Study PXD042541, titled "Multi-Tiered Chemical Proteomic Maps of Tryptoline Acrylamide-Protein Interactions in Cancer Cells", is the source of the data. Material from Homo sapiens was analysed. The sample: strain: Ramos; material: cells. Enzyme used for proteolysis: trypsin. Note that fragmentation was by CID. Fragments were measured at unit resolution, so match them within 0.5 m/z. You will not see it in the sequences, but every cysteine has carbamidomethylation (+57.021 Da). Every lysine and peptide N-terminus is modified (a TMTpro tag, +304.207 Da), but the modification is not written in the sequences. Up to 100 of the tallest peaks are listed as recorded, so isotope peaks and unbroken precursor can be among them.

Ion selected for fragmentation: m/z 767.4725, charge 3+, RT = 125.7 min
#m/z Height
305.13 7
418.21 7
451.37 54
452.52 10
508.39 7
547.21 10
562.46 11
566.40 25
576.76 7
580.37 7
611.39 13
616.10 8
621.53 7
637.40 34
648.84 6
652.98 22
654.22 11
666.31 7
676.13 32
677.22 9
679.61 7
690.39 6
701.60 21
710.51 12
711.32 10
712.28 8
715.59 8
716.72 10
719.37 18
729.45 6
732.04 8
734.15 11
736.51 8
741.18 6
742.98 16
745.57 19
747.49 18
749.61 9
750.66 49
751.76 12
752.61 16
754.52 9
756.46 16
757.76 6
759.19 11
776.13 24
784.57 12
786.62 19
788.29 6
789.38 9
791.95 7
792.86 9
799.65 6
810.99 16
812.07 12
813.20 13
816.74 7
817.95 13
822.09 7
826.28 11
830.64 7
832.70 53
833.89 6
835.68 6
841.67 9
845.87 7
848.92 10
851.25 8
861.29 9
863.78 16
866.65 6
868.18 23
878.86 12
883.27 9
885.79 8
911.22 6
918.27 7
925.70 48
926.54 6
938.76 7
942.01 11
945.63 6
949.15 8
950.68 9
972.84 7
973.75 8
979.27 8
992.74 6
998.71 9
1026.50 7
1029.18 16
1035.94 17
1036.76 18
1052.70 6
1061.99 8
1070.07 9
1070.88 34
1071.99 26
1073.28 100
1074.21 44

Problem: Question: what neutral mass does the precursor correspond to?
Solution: The neutral mass is 2299.396 Da, from (m/z − 1.00728) × 3.

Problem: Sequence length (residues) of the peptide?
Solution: The peptide has 12 residues.

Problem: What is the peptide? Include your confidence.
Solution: LEELKESILADK - 99%

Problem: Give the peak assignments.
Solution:
451.37	y1
452.52	y1 isotope
566.40	y2
611.39	b5++
637.40	y3
676.13	b6++
719.37	b7++
750.66	y4
751.76	y4 isotope
756.46	y8++
776.13	b8++
813.20	y9++
832.70	b9++
868.18	b10++
925.70	b11++
942.01	y11++
950.68	y6

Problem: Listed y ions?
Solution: y1, y2, y3, y4, y6, y8, y9 and y11.

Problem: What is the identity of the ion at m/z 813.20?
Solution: The annotation at m/z 813.20 is y9++, which stands for the last 9 residues (LKESILADK), charge 2+.

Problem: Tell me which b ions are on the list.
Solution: b5, b6, b7, b8, b9, b10 and b11.

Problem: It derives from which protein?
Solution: 26S proteasome non-ATPase regulatory subunit 10 (PSMD10, O75832), residues 19 to 30.